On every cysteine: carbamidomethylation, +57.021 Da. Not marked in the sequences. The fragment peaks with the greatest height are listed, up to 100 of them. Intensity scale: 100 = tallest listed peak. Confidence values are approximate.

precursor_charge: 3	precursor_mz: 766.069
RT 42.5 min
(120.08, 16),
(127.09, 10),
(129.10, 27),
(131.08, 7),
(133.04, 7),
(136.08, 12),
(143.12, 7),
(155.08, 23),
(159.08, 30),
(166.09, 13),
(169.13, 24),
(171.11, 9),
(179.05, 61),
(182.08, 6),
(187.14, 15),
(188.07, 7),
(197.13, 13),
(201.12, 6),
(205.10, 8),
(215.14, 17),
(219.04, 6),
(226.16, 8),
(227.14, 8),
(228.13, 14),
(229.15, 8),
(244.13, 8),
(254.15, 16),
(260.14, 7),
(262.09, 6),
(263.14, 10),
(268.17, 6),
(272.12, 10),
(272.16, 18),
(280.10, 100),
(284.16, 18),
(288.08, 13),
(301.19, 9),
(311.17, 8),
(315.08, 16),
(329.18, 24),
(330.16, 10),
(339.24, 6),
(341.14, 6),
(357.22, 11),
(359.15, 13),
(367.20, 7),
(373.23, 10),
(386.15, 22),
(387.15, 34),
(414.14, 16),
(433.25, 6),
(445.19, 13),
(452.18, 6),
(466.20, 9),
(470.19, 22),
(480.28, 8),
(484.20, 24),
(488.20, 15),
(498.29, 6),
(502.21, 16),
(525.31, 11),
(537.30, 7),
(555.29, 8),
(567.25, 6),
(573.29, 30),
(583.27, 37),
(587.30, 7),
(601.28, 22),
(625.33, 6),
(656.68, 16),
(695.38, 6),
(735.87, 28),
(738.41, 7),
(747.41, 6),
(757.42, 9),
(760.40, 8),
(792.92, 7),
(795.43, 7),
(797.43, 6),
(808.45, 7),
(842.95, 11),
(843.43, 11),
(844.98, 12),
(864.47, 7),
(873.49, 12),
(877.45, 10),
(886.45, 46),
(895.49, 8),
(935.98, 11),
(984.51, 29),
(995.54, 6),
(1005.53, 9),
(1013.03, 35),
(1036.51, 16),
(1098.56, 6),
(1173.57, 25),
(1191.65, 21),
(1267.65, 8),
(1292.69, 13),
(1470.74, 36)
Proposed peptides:
* TGLGPVSTLPSLHGKQGVTSVTC 99%
PTMs: only the fixed ones
Chemical formula: C98H166N28O33S
Monoisotopic mass: 2295.1893 Da
Share of listed intensity explained: 42%
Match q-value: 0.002
Observed mass: 2295.185 Da
Ions assigned: 280.10 = y2, 179.05 = y1, 886.45 = y17^2, 1470.74 = y14, 1013.03 = y20^2, 159.08 = b2, 984.51 = y19^2, 735.87 = y14^2, 1173.57 = y11, 329.18 = b4, 272.16 = b3, 284.16 = int PVS, 1036.51 = y10, 254.15 = b3-H2O, 228.13 = int GLG, 842.95 = y16^2, 525.31 = b6, 877.45 = y17-H2O^2, 466.20 = y4, 301.19 = a4, 760.40 = p-NH3^3, 311.17 = b4-H2O, 133.04 = imm. C(cam), 131.08 = a2, 808.45 = b9-H2O, 567.25 = y5, 262.09 = y2-H2O, 498.29 = int PVSTL, 268.17 = int LGP

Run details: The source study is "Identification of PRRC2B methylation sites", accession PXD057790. Material from Homo sapiens was analysed. The digesting enzyme was chymotrypsin. Acquisition: HCD on Q Exactive.